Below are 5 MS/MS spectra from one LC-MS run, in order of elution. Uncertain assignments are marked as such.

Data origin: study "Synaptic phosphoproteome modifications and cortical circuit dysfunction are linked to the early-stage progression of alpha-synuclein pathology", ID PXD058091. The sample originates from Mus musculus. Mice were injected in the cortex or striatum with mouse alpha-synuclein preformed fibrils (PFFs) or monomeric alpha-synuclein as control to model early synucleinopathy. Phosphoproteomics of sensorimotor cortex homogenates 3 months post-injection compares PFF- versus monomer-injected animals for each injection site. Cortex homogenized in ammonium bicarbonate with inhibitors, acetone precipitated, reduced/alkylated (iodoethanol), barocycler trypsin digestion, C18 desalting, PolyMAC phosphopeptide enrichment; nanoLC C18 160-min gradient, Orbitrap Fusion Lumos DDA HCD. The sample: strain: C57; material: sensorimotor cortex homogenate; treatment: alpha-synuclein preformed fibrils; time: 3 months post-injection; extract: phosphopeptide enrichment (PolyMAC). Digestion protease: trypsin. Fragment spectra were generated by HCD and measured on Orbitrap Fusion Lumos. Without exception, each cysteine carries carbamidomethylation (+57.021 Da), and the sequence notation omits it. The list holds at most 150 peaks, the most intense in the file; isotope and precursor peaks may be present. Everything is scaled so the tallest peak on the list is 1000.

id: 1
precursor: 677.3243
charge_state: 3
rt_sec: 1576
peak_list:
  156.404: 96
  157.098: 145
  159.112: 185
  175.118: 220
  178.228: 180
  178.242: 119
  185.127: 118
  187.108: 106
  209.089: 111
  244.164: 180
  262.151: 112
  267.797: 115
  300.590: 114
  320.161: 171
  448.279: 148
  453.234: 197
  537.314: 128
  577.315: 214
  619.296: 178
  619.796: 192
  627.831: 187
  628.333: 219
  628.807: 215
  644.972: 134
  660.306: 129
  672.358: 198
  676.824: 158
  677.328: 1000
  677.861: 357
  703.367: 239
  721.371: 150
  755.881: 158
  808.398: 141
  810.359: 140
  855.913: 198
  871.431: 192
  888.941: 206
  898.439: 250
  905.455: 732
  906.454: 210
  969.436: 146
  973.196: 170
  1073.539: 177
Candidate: GVYVNRTS[Phospho]PAPSDSATTVK
ID confidence: more likely than not, 80%
Other contenders: GVYVNRT[Phospho]SPAPSDSATTVK (less likely, 10%)
Peak assignments under the best match: 157.098 b2, 320.161 b3, 448.279 y4, 453.234 y9(2+), 672.358 b6-NH3, 677.328 precursor(3+), 703.367 y7-H2O, 721.371 y7, 808.398 y8, 855.913 y16(2+), 905.455 y9, 906.454 y9 M+1, 1073.539 y11

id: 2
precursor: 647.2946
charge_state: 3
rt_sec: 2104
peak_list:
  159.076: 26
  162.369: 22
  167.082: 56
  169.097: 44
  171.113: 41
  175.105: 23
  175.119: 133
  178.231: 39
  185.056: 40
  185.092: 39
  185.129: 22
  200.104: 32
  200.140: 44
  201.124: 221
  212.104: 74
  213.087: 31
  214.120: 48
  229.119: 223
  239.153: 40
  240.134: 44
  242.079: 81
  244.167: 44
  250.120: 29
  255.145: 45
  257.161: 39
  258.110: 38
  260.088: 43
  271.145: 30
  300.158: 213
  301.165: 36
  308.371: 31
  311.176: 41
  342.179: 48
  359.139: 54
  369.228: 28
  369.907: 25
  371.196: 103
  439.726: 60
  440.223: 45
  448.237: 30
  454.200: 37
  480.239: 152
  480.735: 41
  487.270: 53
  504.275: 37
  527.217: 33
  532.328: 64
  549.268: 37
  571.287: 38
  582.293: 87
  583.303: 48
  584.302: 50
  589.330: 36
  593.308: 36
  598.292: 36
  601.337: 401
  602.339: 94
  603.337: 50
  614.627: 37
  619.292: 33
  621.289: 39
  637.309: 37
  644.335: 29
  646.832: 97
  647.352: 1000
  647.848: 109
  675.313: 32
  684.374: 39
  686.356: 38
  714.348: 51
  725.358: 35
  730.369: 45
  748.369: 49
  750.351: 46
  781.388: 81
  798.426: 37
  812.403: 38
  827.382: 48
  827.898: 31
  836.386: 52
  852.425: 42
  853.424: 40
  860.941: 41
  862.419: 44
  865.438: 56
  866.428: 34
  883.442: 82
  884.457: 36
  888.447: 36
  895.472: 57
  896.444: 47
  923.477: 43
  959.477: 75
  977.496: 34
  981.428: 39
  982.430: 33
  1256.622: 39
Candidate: AKEVS[Phospho]PMSAPNM[Oxidation]PSIER
ID confidence: highly likely, 95%
Other contenders: -
Peak assignments: 175.119 y1, 200.140 b2, 301.165 y5(2+), 311.176 b3-H2O, 359.139 internal PNM[Oxidation], 448.237 y8-CH4SO(2+), 480.239 y8(2+), 504.275 y4, 584.302 y5-NH3, 601.337 y5, 602.339 y5 M+1, 603.337 y5 M+2, 614.627 precursor-H3PO4(3+), 621.289 b12-H3PO4(2+), 684.374 y6-CH4SO, 725.358 b7-H3PO4, 730.369 y6-H2O, 748.369 y6, 812.403 b8-H3PO4, 862.419 y7, 883.442 b9-H3PO4, 895.472 y8-CH4SO, 959.477 y8, 981.428 b9, 982.430 b9 M+1

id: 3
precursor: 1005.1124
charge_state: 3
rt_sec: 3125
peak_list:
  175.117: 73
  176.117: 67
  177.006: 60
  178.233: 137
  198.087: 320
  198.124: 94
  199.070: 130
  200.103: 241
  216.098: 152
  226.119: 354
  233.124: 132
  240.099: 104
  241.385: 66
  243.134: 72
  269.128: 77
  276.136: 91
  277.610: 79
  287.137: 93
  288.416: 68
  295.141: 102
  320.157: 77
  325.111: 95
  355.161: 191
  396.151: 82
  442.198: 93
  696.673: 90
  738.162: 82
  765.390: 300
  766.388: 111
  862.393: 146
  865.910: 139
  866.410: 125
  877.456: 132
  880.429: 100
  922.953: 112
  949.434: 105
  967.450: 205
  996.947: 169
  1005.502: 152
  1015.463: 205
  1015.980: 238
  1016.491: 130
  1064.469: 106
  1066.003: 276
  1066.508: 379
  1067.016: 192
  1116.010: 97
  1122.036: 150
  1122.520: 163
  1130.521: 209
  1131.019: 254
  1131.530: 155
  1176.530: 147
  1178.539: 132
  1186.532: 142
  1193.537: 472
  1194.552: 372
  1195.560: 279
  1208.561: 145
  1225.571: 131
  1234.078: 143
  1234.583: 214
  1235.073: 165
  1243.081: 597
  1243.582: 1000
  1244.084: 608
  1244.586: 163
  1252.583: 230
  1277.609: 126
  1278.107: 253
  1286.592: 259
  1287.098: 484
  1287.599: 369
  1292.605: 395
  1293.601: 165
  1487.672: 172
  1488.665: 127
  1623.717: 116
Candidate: GSAQSPQETGEISRPQS[Phospho]PESDRDIFGAS
ID confidence: more likely than not, 80%
Other contenders: GSAQSPQETGEIS[Phospho]RPQSPESDRDIFGAS (less likely, 5%)
Peak assignments under the best match: 198.087 b3-H2O, 216.098 b3, 276.136 internal FGA, 287.137 internal SAQ, 355.161 internal PQE, 765.390 y7, 766.388 y7 M+1, 865.910 y16-H3PO4(2+), 866.410 y16-H3PO4(2+) M+1, 949.434 y9-H2O, 967.450 y9, 1064.469 y19(2+), 1066.003 y20-H3PO4(2+), 1066.508 y20-H3PO4(2+) M+1, 1067.016 y20-H3PO4(2+) M+2, 1130.521 y21-H3PO4(2+), 1131.019 y21-H3PO4(2+) M+1, 1131.530 y21-H3PO4(2+) M+2, 1176.530 y11-NH3, 1193.537 y11, 1243.081 y23-H3PO4(2+), 1243.582 y23-H3PO4(2+) M+1, 1244.084 y23-H3PO4(2+) M+2, 1244.586 y23-H3PO4(2+) M+3, 1286.592 y24-H3PO4(2+), 1287.098 y24-H3PO4(2+) M+1, 1287.599 y24-H3PO4(2+) M+2, 1487.672 y14-H3PO4, 1488.665 y14-H3PO4 M+1

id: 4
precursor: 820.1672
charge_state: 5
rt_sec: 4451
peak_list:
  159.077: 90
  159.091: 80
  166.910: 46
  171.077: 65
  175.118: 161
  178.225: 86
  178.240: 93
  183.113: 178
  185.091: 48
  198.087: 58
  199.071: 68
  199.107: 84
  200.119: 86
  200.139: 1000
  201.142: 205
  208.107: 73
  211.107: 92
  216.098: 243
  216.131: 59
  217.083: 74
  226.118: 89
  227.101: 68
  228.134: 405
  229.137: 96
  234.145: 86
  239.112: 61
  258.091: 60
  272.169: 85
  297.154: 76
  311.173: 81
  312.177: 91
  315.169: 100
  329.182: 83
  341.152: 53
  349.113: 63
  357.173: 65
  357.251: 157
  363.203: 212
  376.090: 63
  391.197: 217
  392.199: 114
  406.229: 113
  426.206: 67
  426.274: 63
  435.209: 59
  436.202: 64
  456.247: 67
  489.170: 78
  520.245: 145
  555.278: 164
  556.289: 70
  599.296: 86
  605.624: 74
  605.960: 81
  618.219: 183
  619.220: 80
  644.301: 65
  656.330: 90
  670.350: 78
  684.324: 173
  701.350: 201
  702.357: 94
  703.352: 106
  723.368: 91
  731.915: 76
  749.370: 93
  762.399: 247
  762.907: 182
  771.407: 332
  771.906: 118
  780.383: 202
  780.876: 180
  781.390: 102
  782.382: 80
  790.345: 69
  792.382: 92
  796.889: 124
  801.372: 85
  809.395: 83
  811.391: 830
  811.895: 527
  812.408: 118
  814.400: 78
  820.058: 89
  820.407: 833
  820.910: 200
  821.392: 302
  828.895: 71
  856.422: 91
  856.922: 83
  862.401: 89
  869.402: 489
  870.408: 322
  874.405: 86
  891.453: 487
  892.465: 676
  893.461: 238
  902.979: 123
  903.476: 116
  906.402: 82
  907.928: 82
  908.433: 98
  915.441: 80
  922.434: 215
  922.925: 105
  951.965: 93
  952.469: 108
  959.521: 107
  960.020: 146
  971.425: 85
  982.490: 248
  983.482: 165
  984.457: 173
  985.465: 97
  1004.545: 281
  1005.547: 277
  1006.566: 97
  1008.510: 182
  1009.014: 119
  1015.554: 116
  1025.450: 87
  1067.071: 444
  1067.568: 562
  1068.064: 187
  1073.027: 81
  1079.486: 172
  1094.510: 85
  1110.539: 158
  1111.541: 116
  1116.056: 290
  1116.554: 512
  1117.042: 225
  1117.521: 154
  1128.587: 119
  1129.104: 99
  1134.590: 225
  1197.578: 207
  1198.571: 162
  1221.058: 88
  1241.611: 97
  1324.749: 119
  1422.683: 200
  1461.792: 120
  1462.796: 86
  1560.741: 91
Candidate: SAS[Phospho]QDRLEDVTTHHPWPCSTSQDALSQLGQEGWHR
ID confidence: about even, 50%
Other contenders: S[Phospho]ASQDRLEDVTTHHPWPCSTSQDALSQLGQEGWHR (less likely, 30%)
Peak assignments under the best match: 159.077 b2, 159.091 imm(W), 175.118 y1, 312.177 y2, 426.206 y7-H2O(2+), 435.209 y7(2+), 555.278 y4, 599.296 y10(2+), 684.324 y5, 828.895 b15-H3PO4(2+), 856.422 y15(2+), 856.922 y15(2+) M+1, 869.402 y7, 870.408 y7 M+1, 982.490 y8, 984.457 b9-H3PO4, 985.465 b9-H3PO4 M+1, 1110.539 y9, 1111.541 y9 M+1, 1197.578 y10, 1198.571 y10 M+1, 1422.683 b13-H3PO4

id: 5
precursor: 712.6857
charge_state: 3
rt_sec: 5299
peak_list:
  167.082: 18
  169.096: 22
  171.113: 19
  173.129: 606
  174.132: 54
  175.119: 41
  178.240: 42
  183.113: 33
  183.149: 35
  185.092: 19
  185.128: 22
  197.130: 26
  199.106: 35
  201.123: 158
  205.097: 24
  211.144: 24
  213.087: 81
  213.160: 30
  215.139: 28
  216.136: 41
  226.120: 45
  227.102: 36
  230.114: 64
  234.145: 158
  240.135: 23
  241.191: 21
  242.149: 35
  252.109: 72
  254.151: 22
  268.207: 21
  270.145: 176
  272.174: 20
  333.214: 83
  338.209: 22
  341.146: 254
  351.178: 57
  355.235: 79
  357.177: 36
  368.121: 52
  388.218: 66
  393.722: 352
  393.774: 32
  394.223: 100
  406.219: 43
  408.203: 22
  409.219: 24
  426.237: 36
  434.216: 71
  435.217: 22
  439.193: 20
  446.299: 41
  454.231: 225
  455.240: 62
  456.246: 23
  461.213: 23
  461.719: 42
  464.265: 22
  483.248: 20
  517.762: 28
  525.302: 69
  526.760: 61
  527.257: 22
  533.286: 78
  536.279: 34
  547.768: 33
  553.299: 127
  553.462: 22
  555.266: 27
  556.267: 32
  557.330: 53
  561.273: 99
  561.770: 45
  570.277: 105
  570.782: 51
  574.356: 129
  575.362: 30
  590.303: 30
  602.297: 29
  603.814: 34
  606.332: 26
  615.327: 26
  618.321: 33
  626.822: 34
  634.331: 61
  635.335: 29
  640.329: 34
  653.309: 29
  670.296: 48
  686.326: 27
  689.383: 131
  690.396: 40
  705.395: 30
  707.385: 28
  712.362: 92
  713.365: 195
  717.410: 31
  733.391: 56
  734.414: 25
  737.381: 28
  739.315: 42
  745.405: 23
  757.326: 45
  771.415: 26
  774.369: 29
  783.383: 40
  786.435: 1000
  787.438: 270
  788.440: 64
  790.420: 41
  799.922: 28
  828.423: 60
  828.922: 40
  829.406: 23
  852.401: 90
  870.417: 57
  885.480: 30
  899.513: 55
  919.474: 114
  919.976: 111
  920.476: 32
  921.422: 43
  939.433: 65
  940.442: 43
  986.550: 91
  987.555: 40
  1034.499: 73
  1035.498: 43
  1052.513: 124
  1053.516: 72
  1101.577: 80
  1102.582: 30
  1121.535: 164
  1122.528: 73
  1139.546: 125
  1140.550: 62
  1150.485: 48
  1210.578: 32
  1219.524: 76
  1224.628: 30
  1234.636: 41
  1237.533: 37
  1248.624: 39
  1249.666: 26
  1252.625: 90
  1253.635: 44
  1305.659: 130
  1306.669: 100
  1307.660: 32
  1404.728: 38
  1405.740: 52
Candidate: SLS[Phospho]LGGHVGFDSLPDQLVSK
ID confidence: almost certain, 98%
Other contenders: -
Peak assignments: 171.113 internal LG, 173.129 a2, 174.132 a2 M+1, 183.113 b2-H2O, 183.149 internal LP-CO, 185.092 internal PD-CO, 201.123 b2, 205.097 internal GF, 211.144 internal LP, 213.087 internal PD, 213.160 internal LV, 215.139 y4-NH3(2+), 216.136 y2-H2O, 234.145 y2, 242.149 internal QL, 252.109 internal GGH, 270.145 b3-H3PO4, 333.214 y3, 341.146 internal PDQ, 351.178 internal GGHV, 357.177 internal DQL, 368.121 b3, 393.722 y7(2+), 394.223 y7(2+) M+1, 446.299 y4, 454.231 internal LPDQ, 456.246 internal DQLV, 526.760 b11-H3PO4(2+), 527.257 b11-H3PO4(2+) M+1, 553.299 internal PDQLV, 557.330 y5-NH3, 570.277 b12-H3PO4(2+), 570.782 b12-H3PO4(2+) M+1, 574.356 y5, 575.362 y5 M+1, 626.822 b13-H3PO4(2+), 634.331 b7-H3PO4, 635.335 b7-H3PO4 M+1, 640.329 internal PDQLVS, 689.383 y6, 733.391 b8-H3PO4, 786.435 y7, 787.438 y7 M+1, 788.440 y7 M+2, 790.420 b9-H3PO4, 799.922 y15(2+), 828.423 y16(2+), 828.922 y16(2+) M+1, 899.513 y8, 919.474 y18-H3PO4(2+), 919.976 y18-H3PO4(2+) M+1, 920.476 y18-H3PO4(2+) M+2, 986.550 y9, 987.555 y9 M+1, 1052.513 b11-H3PO4, 1053.516 b11-H3PO4 M+1, 1101.577 y10, 1102.582 y10 M+1, 1139.546 b12-H3PO4, 1140.550 b12-H3PO4 M+1, 1150.485 b11, 1219.524 b12-H2O, 1237.533 b12, 1252.625 b13-H3PO4, 1253.635 b13-H3PO4 M+1, 1305.659 y12, 1306.669 y12 M+1, 1404.728 y13, 1405.740 y13 M+1